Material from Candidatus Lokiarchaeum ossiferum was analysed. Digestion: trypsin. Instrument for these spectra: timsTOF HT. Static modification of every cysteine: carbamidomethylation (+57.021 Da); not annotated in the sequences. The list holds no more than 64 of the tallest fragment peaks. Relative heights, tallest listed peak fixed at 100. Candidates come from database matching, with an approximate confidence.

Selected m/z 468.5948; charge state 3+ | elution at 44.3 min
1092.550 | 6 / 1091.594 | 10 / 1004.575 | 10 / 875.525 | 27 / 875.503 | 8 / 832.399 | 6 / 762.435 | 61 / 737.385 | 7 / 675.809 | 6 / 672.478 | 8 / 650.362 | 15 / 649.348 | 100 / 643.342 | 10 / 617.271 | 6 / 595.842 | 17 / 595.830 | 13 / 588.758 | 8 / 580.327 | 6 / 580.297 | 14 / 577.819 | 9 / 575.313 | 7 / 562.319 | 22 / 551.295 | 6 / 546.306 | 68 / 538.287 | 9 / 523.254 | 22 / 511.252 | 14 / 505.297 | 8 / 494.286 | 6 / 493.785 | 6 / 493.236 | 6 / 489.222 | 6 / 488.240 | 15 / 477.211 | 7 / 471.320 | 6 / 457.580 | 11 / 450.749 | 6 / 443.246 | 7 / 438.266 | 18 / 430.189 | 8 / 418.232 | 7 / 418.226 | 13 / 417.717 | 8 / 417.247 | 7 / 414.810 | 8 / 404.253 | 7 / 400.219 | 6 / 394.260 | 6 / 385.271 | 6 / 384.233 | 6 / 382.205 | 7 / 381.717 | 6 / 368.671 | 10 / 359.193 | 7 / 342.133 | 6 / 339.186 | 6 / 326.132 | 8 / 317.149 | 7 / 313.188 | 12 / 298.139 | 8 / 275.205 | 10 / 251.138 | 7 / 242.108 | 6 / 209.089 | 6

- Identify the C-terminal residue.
  K = lysine.

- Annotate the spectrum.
  y2 = 275.205 | y3 = 404.253 | y4 = 505.297 | y5 = 562.319 | y6 = 649.348 | y7 = 762.435 | y7++ = 381.717 | y8 = 875.525 | y8++ = 438.266 | y9 = 1004.575 | y10 = 1091.594 | y10++ = 546.306 | y11++ = 595.830 | b3 = 313.188 | b4 = 400.219 | y9-H2O++ = 493.785 | b4-H2O = 382.205 | b5-H2O = 511.252 | int TEK = 359.193 | int SEIL = 443.246 | y9-H2O++ 13C = 494.286

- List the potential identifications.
  NVVSEILSGTEKK (99%)

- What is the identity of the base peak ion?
  Peak at m/z 649.348, assigned y6: the last 6 residues (SGTEKK), charge 1+.

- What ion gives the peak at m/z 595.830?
  The ion observed at m/z 595.830 is y11++. It represents the last 11 residues (VSEILSGTEKK), charge 2+.